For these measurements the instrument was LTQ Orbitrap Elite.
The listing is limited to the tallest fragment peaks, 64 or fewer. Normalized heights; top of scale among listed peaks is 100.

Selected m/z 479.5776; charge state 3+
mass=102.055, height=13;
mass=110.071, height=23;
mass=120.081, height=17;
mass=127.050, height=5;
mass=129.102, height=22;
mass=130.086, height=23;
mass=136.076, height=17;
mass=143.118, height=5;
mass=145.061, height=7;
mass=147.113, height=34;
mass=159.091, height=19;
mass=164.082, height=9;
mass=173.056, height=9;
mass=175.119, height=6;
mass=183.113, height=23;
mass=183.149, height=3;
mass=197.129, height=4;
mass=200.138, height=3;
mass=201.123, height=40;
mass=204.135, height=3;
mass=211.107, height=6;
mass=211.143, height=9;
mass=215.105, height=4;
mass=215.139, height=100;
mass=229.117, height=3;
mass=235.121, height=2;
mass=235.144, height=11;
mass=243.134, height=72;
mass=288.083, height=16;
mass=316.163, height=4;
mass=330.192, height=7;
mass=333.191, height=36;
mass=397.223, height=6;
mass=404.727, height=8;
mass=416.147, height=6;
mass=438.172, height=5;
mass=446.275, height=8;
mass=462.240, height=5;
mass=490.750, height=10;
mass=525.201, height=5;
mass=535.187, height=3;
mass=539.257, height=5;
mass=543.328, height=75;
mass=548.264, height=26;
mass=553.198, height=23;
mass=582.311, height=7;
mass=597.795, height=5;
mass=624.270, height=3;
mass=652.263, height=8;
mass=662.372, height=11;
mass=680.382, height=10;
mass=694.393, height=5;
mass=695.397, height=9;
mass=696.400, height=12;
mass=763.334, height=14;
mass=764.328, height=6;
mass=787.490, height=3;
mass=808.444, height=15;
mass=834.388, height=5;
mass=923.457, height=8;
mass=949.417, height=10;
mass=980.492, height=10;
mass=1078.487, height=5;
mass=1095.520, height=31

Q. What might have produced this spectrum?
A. IEVN[+0.9840]GDGAHPLWK
Confidence in the match: 99%

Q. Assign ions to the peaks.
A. imm(E) 102.055, imm(H) 110.071, y1-H2O+ 129.102, y1-NH3+ 130.086, internal N[+0.9840]G-CO 145.061, y1+ 147.113, imm(W) 159.091, internal N[+0.9840]G 173.056, internal PL-CO 183.149, internal EV-CO 201.123, internal EV-H2O 211.107, internal PL 211.143, internal VN[+0.9840] 215.105, a2+ 215.139, internal EV 229.117, internal HP 235.121, b2+ 243.134, internal N[+0.9840]GD 288.083, y2-NH3+ 316.163, y2+ 333.191, internal PLW 397.223, y7++ 404.727, y3+ 446.275, y8++ 462.240, y9++ 490.750, y10-H2O++ 539.257, y4+ 543.328, y10++ 548.264, y11++ 597.795, y5+ 680.382, y7+ 808.444, y9+ 980.492, y10-NH3+ 1078.487, y10+ 1095.520

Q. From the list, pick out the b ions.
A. b2.